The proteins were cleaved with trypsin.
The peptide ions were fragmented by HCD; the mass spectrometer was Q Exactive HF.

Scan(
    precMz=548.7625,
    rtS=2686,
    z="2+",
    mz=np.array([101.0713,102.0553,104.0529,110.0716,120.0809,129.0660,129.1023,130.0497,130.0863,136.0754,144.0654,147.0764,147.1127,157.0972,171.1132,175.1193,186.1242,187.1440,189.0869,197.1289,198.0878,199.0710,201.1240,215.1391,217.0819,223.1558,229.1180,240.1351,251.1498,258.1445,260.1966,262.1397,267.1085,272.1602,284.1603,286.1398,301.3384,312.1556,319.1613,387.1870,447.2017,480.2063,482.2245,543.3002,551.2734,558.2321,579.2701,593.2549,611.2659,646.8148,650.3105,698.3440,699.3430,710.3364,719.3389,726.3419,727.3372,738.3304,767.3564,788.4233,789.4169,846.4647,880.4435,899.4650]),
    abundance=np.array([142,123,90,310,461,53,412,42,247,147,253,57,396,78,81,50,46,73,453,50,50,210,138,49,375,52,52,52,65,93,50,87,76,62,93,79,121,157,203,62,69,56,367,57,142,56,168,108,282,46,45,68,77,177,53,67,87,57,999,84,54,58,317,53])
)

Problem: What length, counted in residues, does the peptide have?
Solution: Peptide length = 10 residues.

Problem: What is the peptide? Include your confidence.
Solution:
1. DTLGVEYGDK (0.99)

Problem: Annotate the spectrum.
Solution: [(102.0553, "immonium E"), (129.1023, "y1-H2O+"), (130.0863, "y1-NH3+"), (136.0754, "immonium Y"), (147.1127, "y1+"), (157.0972, "internal-GV"), (171.1132, "internal-LG"), (187.1440, "internal-TL-CO"), (189.0869, "a2+"), (197.1289, "internal-TL-H2O"), (199.0710, "b2-H2O+"), (201.1240, "internal-VE-CO"), (215.1391, "internal-TL"), (217.0819, "b2+"), (229.1180, "internal-VE"), (262.1397, "y2+"), (272.1602, "internal-TLG"), (286.1398, "internal-GVE"), (312.1556, "b3-H2O+"), (319.1613, "y3+"), (387.1870, "b4+"), (482.2245, "y4+"), (593.2549, "y5-H2O+"), (611.2659, "y5+"), (710.3364, "y6+"), (767.3564, "y7+"), (880.4435, "y8+")]